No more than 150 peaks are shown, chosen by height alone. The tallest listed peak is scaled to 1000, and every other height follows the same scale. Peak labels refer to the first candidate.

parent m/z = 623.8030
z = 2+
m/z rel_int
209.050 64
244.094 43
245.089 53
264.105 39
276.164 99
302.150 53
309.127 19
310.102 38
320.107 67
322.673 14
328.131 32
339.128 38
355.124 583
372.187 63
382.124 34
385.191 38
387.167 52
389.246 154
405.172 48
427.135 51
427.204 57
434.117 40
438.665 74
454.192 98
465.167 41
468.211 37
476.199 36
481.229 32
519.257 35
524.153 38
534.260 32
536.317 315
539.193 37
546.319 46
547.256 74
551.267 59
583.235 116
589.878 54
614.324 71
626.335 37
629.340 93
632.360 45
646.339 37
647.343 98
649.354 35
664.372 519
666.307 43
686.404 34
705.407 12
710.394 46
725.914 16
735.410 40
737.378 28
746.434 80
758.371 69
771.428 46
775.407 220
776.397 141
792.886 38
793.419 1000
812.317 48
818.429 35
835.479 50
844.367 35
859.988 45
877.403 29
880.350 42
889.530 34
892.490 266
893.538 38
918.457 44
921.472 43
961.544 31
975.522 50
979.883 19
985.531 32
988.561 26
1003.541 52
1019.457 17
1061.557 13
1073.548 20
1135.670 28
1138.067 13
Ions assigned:
m/z 276.164: y2 +TR
m/z 389.246: y3 +L
m/z 536.317: y4 +F
m/z 664.372: y5 +Q
m/z 793.419: y6 +E
m/z 892.490: y7 +V
m/z 355.124: b3 +[Gln->pyro-Glu]-QDQ
m/z 454.192: b4 +V
m/z 583.235: b5 +E
m/z 647.343: y5-NH3
m/z 775.407: y6-H2O
m/z 776.397: y6-NH3
m/z 244.094: int DQ
Candidates:
1) [Gln->pyro-Glu]-QDQVEQFLTR (confidence 99%)
Mods: cyclisation to pyroglutamate on the N-terminus
Formula: C54H83N15O19
Monoisotopic mass: 1245.5990 Da
Mass error: -6.0 ppm
Bond coverage: 6 of 9
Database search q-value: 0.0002
Protein: 4-hydroxyphenylpyruvate dioxygenase-like protein (Hpdl, Q8K248)
Position in protein: 241-250
Taxon: Mus musculus
Residues whose order the peaks leave open: Q1-Q3, T9-R10

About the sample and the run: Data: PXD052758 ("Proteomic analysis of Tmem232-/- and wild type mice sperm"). Sample species: Mus musculus. Protein digestion was performed with trypsin. Spectra were acquired on timsTOF Pro. These are deconvoluted peaks, so an ion of higher charge, the precursor included, can appear at its 1+ m/z.